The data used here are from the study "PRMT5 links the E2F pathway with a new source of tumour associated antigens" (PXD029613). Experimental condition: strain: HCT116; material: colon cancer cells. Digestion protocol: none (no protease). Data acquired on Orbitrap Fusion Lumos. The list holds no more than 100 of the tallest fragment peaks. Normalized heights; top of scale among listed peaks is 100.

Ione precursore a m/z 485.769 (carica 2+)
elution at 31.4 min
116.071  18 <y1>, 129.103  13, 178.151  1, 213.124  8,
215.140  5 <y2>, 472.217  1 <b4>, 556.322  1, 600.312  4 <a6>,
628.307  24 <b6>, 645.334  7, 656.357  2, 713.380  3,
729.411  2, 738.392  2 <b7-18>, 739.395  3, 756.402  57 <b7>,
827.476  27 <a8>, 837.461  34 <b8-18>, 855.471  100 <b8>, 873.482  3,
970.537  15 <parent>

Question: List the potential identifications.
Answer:
  AERDGVKVP 99%